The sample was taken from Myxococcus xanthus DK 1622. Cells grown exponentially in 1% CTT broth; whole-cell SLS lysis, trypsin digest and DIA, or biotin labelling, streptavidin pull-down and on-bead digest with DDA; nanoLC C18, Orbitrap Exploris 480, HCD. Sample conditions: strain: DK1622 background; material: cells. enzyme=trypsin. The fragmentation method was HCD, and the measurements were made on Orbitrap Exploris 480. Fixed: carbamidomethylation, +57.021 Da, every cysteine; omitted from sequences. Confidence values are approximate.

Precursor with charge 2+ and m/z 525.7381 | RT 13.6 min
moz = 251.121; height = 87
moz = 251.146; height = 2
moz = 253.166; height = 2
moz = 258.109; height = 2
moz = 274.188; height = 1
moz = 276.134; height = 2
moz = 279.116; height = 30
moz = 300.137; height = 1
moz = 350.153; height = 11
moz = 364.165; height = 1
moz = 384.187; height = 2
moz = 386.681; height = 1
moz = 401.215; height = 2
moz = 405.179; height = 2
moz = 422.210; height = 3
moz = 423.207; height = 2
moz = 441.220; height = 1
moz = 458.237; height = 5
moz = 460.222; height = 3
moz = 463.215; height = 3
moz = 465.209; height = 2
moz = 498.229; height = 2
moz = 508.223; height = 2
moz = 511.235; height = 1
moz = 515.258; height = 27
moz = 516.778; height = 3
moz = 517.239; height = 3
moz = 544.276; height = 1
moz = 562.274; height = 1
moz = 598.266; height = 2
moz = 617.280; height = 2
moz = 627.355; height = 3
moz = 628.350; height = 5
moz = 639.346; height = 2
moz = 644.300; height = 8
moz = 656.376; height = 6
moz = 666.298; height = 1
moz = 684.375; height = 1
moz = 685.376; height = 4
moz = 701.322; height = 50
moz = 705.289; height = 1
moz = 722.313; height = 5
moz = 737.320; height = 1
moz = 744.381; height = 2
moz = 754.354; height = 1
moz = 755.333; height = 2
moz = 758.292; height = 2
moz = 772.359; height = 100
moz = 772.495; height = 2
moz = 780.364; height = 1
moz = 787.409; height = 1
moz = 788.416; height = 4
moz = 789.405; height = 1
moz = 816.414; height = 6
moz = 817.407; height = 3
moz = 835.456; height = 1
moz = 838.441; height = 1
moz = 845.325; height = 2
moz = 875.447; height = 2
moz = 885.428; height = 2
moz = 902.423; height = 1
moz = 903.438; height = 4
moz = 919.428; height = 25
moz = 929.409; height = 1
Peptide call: MFAGEGGPER
Confidence: confident
Modified residues: none; Formula: C44H67N13O15S; Monoisotopic mass: 1049.4600 Da; Precursor mass error: +1.5 ppm; Matched intensity: 79%; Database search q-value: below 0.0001; Protein match: Fused isobutyryl-CoA mutase (icmF, Q1DA41); Residues: 615-624; Organism: Myxococcus xanthus
Peak labels: y8 (772.359), a2 (251.121), y7 (701.322), b2 (279.116), y5 (515.258), y9 (919.428), b3 (350.153), y6 (644.300), y4 (458.237), y9++ (460.222), y3 (401.215), y3-NH3 (384.187), internal FAG (276.134), internal AGE (258.109), y8-NH3 (755.333), y5-NH3 (498.229), internal FAGE (405.179), y8-H2O (754.354), y8++ (386.681)
Probable co-eluting peptide: EHHVNLSCSFCGK [z=3] - y3 (364.165), y4 (511.235), y5 (598.266), b5 (617.280), y6 (758.292), y7 (845.325)